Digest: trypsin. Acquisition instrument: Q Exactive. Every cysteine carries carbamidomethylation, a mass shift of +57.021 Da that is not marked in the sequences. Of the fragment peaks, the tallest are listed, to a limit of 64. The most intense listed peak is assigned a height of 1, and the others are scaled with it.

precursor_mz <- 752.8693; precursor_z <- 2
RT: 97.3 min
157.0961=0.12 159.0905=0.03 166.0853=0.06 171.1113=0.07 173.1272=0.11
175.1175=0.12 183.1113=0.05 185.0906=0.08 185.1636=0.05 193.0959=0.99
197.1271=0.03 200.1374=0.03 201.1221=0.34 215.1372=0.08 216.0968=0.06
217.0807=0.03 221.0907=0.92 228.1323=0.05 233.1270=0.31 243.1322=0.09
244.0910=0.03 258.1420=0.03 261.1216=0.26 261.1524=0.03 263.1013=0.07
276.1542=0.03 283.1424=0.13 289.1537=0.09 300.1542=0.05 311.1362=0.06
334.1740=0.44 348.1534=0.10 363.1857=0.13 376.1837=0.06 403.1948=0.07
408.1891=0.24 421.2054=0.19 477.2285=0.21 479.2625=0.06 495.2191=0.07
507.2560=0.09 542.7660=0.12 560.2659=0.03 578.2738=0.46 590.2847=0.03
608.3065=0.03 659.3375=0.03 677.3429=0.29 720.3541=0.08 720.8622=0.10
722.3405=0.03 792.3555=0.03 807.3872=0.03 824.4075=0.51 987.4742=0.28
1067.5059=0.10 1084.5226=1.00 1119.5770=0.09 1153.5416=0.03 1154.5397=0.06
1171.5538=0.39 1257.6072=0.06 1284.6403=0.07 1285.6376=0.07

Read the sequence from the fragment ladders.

Precursor m/z 752.8693 at 2+ works out to 1503.724 Da neutral mass.

For the y series, read from the C-terminus and start from water plus a proton (19.018):
y2 276.1542: +257.1364 = possibly A + W, or E + K, or R + T
y3 363.1857: +87.0315 = S
y4 477.2285: +114.0428 = N
y5 578.2738: +101.0453 = T
y6 677.3429: +99.0691 = V
y7 824.4075: +147.0646 = F
y8 987.4742: +163.0667 = Y
y9 1084.5226: +97.0484 = P
y10 1171.5538: +87.0312 = S
y11 1284.6403: +113.0865 = L/I
End of the y ladder to MH+: 220.09 = possibly G + Y

b series, read from the N-terminus, starting from a proton (1.007):
b2 221.0907: +220.0834 = possibly G + Y
b3 334.1740: +113.0833 = L/I
b4 421.2054: +87.0314 = S

Partial sequence: [gap 220.0834]LSPYFVTNS[gap 257.1364]. L = Leu or Ile.

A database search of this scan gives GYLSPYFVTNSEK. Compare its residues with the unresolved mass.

GY weighs 220.085, for the gap of 220.0834.
EK weighs 257.138, for the gap of 257.1364.
Calculated mass 1503.725 Da; observed 1503.724 Da.

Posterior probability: 99%
Annotated peaks: 276.1542 [y2], 363.1857 [y3], 477.2285 [y4], 578.2738 [y5], 677.3429 [y6], 824.4075 [y7], 987.4742 [y8], 1084.5226 [y9], 542.7660 [y9^2], 1171.5538 [y10], 1284.6403 [y11], 221.0907 [b2], 334.1740 [b3], 421.2054 [b4], 258.1420 [y2-18], 560.2659 [y5-18], 659.3375 [y6-18], 807.3872 [y7-17], 1067.5059 [y9-17], 1153.5416 [y10-18], 1154.5397 [y10-17], 403.1948 [b4-18], 193.0959 [a2], 157.0961 [internal SP-28], 173.1272 [internal LS-28], 183.1113 [internal LS-18], 185.0906 [internal SP], 201.1221 [internal LS], 216.0968 [internal TN], 217.0807 [internal SE], 233.1270 [internal PY-28], 261.1216 [internal PY], 283.1424 [internal YF-28], 311.1362 [internal YF], 348.1534 [internal SPY], 408.1891 [internal PYF], 495.2191 [internal SPYF], 507.2560 [internal PYFV], 608.3065 [internal PYFVT], 1285.6376 [y11 isotope]